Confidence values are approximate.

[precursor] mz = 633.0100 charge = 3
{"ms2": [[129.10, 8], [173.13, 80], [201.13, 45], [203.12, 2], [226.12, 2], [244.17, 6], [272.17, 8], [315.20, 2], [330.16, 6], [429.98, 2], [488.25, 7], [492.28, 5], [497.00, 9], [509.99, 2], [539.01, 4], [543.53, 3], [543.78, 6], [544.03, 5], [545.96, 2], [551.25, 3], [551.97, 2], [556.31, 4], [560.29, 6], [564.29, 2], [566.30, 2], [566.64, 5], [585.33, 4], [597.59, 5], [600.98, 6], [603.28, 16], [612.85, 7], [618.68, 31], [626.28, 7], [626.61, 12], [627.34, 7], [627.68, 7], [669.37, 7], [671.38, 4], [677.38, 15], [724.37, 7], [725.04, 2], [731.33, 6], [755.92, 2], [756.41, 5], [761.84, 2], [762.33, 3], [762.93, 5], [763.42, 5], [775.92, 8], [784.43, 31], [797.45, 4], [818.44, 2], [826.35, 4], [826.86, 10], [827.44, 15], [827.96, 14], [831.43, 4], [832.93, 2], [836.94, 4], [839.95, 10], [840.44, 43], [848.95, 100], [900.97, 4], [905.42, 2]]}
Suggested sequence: TVEGRELQ(+0.98)SVKPQEAPK - 0.85 or TVEGR(+0.98)ELQSVKPQEAPK - 0.10
Monoisotopic mass: 1895.9953 Da | Share of listed intensity explained: 59% | Protein match: G-patch domain and KOW motifs-containing protein (GPKOW, Q92917) | Order taken from the database: T1-V2, R5-Q8, S9-V10, P12-E14, P16-K17
Assignments for the first candidate: 129.10 (y1-H2O), 173.13 (a2), 201.13 (b2), 226.12 (int. PQ), 244.17 (y2), 315.20 (y3), 330.16 (b3), 492.28 (y9^2+), 566.30 (y15^3+), 627.34 (precursor-NH3^3+), 669.37 (y6), 755.92 (y13^2+), 775.92 (y14-NH3^2+), 784.43 (y14^2+), 797.45 (y7), 827.44 (b15^2+), 839.95 (y15-H2O^2+), 840.44 (y15-NH3^2+), 848.95 (y15^2+)

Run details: Species sampled: Homo sapiens. Digestion of the proteins employed trypsin. For these spectra the fragmentation method was HCD.